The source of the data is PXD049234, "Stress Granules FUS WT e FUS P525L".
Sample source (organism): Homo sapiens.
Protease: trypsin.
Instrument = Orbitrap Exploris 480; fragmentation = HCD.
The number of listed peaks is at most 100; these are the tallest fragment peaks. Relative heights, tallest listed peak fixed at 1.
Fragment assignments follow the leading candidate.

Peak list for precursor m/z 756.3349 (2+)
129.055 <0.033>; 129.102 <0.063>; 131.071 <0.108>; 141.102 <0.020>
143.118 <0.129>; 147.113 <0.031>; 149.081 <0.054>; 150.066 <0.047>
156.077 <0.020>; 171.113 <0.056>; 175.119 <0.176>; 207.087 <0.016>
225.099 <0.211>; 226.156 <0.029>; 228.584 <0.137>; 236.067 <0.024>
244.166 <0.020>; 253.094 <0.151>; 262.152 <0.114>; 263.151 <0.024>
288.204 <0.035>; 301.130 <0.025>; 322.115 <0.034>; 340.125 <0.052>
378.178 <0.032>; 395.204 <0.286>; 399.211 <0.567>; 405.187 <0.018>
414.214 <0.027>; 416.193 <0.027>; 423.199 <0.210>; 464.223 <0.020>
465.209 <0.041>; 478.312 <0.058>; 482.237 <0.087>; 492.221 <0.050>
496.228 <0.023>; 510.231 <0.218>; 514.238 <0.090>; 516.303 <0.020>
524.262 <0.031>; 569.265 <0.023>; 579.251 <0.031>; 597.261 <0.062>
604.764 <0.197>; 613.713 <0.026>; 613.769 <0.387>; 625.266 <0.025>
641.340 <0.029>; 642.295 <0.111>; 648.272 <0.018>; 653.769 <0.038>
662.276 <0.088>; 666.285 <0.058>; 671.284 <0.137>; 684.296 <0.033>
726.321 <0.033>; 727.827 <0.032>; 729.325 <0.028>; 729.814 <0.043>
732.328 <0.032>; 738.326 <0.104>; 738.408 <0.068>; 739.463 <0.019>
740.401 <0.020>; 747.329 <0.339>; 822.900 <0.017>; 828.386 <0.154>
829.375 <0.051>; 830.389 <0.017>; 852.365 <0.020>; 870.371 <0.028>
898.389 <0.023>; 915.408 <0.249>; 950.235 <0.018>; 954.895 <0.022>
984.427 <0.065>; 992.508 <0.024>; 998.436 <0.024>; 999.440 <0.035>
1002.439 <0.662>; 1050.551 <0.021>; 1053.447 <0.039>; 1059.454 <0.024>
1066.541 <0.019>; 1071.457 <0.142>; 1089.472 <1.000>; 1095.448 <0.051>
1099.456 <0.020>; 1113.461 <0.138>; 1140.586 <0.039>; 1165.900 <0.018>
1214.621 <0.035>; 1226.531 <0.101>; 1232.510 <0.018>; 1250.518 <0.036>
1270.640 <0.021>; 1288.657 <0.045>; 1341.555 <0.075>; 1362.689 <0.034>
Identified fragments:
175.119: y1 +R
262.152: y2 +S
399.211: y3 +H
514.238: y4 +D
642.295: y5 +Q
915.408: y7 +SW
1002.439: y8 +S
1089.472: y9 +S
1226.531: y10 +H
613.769: y10²⁺
1341.555: y11 +D
671.284: y11²⁺
727.827: y12²⁺ +L
171.113: b2 +GL
423.199: b4 +DH
510.231: b5 +S
597.261: b6 +S
684.296: b7 +S
870.371: b8 +W
998.436: b9 +Q
1113.461: b10 +D
1250.518: b11 +H
496.228: y4-H2O
625.266: y5-NH3
898.389: y7-NH3
984.427: y8-H2O
1071.457: y9-H2O
604.764: y10-H2O²⁺
662.276: y11-H2O²⁺
405.187: b4-H2O
492.221: b5-H2O
579.251: b6-H2O
666.285: b7-H2O
852.365: b8-H2O
1095.448: b10-H2O
1232.510: b11-H2O
143.118: a2
395.204: a4
482.237: a5
569.265: a6
747.329: prec-H2O²⁺
207.087: int HS-H2O
225.099: int HS
253.094: int DH
322.115: int DHS-H2O
340.125: int DHS
Putative peptide: GLDHSSSWQDHSR
Confidence in the match: secure, 99%
Formula: C62H90N22O23
Calculated mass: 1510.6549 Da
Backbone bonds with an ion: 12 of 12